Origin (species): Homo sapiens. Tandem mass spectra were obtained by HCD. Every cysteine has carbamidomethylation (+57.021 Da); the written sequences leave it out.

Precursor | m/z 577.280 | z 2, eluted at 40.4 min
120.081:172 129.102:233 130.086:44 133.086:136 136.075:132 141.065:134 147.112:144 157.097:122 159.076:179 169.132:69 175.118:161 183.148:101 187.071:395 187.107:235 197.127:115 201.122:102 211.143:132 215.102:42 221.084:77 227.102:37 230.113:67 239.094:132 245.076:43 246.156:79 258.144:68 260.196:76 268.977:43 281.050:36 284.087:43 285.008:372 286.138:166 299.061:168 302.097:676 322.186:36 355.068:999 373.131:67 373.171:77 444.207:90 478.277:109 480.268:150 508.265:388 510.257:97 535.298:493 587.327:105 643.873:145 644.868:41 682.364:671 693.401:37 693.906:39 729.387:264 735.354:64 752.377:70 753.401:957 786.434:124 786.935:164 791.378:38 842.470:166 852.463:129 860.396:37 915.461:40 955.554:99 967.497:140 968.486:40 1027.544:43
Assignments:
175.118 → y1
322.186 → y2
478.277 → y4
535.298 → y5
682.364 → y6
753.401 → y7
852.463 → y8
967.497 → y9
187.071 → b2
302.097 → b3
284.087 → b3-18
159.076 → a2
286.138 → internal DVA
120.081 → immonium F
Interpretation: GEDVAFGGVFR - highly likely, 90%
Mods: none | Calculated mass: 1152.5564 Da | Explained intensity: 41% | Bond coverage: 8 of 10 | From protein: 2-oxoisovalerate dehydrogenase subunit beta, mitochondrial (BCKDHB, P21953) | Neutral mass: 1152.545 Da | Order taken from the database: G1-E2, G8-V9